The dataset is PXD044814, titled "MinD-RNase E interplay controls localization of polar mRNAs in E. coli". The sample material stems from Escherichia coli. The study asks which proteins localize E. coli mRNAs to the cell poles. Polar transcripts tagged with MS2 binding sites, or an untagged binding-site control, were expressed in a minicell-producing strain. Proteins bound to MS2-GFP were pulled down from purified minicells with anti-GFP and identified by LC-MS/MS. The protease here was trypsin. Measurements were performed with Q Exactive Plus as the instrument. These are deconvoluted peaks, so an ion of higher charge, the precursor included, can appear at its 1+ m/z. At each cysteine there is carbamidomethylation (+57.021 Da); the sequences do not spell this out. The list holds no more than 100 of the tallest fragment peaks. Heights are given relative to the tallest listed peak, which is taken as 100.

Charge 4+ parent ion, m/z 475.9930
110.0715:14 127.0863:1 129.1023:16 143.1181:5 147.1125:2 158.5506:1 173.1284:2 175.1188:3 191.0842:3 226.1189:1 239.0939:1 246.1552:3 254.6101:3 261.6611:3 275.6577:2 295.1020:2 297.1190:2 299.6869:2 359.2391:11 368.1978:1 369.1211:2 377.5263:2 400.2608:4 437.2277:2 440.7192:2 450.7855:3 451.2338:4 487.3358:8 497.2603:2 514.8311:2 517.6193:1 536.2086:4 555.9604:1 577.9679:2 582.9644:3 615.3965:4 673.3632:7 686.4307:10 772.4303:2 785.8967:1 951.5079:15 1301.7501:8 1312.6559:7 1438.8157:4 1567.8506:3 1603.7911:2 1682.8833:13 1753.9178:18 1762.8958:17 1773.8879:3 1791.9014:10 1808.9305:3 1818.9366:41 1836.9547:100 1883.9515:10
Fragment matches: 175.1188 = y1 | 246.1552 = y2 | 359.2391 = y3 | 487.3358 = y4 | 615.3965 = y5 | 686.4307 = y6 | 400.2608 = y7++ | 450.7855 = y8++ | 514.8311 = y9++ | 1301.7501 = y12 | 1438.8157 = y13 | 1567.8506 = y14 | 1682.8833 = y15 | 1753.9178 = y16 | 299.6869 = y5-NH3++ | 536.2086 = b5-CH4SO | 191.0842 = a2 | 110.0715 = immonium H
Leading candidate: M[+15.9949]ADEHGTDKTIAQKLAR
Probability correct: 0.99
Elemental formula: C78H133N25O28S; Theoretical neutral mass: 1899.9473 Da; Precursor mass error: -2.3 ppm; Bonds covered: 14 of 16; Protein match: Glycerol-3-phosphate acyltransferase (plsB, P58130); Species: Escherichia coli; Order not fixed by the main ion series: G6-D8